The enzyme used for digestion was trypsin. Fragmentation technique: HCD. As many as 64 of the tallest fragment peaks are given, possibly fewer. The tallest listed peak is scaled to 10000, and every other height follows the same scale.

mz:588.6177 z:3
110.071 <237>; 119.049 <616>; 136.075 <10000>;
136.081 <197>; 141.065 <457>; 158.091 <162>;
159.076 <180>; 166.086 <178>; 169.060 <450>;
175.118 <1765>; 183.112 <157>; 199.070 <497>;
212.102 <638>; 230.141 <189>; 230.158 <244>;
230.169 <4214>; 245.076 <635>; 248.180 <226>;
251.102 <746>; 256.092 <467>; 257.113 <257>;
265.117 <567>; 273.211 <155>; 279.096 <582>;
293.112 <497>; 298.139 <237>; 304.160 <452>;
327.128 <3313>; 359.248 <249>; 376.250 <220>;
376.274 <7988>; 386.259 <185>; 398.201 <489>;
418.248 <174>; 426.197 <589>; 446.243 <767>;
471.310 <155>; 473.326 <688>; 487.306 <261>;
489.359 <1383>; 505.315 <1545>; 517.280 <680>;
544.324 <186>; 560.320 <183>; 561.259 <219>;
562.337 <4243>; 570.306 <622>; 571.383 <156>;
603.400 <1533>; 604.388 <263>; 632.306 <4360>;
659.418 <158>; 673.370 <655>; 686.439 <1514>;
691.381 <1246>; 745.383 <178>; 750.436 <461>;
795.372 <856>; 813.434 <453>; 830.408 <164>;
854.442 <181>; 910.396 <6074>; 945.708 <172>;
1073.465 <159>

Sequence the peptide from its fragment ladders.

The uncharged mass of the precursor at m/z 588.6177 (3+) is 1762.831 Da.

Reading from the C-terminal end, the y series starts at water plus a proton (19.018):
y1 376.274: +357.256 = K(+229.16)
y2 505.315: +129.041 = E
y3 562.337: +57.022 = G
y4 691.381: +129.044 = E
y5 854.442: +163.061 = Y
Gap from the last y ion to MH+: 909.40 = an unresolved gap

b series read N-terminus first; origin at a proton (1.007):
b2 446.243: +445.236 = possibly D + T, or E + S, after taking off the terminal +229.16
b3 517.280: +71.037 = A
b4 632.306: +115.026 = D
b5 795.372: +163.066 = Y
b6 910.396: +115.024 = D
b7 1073.465: +163.069 = Y

The steps fix <gap 445.236>ADYDYEGEK[+229.1629], where a mass stands for residues that they leave open.

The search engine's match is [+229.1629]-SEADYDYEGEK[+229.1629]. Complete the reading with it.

445.236 = [+229.1629]-SE (calculated 445.238)
Total: 1762.830 Da calculated, 1762.831 Da from the precursor.

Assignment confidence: very strong, 99%
Annotation: {"136.075": "Y immonium", "230.169": "whole tag", "251.102": "internal DY-28", "265.117": "internal YE-28", "279.096": "internal DY", "293.112": "internal YE", "359.248": "y1-17", "376.274": "y1", "418.248": "a2", "446.243": "b2", "487.306": "y2-18", "505.315": "y2", "517.280": "b3", "544.324": "y3-18", "562.337": "y3", "632.306": "b4", "673.370": "y4-18", "691.381": "y4", "795.372": "b5", "854.442": "y5", "910.396": "b6", "1073.465": "b7"}